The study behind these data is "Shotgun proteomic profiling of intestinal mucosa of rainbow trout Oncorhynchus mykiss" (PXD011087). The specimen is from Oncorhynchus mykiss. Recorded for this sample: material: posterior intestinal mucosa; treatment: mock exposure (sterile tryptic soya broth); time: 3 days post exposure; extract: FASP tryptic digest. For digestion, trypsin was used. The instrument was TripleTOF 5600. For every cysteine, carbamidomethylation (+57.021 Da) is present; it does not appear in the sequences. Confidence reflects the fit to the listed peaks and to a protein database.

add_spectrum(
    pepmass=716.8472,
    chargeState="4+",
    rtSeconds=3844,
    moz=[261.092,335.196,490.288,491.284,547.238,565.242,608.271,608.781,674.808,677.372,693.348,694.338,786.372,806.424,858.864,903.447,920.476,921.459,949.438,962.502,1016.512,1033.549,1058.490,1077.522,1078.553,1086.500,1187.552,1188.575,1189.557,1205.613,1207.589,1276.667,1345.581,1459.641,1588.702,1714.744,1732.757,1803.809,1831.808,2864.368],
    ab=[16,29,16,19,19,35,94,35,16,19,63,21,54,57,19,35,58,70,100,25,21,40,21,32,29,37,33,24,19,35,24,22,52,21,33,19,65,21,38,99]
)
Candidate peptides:
* TREGNDLYHEMIESGVINLKDDTSK - 99%
Theoretical neutral mass: 2863.3658 Da; Backbone bonds with an ion: 13 of 24; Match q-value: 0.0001; Neutral mass: 2863.360 Da; Order taken from the database: T1-L7, M11-I12, S14-G15, T23-K25
Ions assigned: 261.09 int EM; 335.20 y3+; 547.24 y5-H2O+; 565.24 y5+; 608.27 b10++; 693.35 y6+; 786.37 b7+; 806.42 y7+; 903.45 y8-NH3+; 920.48 y8+; 949.44 b8+; 1016.51 y9-NH3+; 1033.55 y9+; 1077.52 b19-H2O++; 1086.50 b9+; 1276.67 y12+; 1459.64 b12+; 1588.70 b13+; 1714.74 b15-H2O+; 1732.76 b15+; 1831.81 b16+; 2864.37 parent+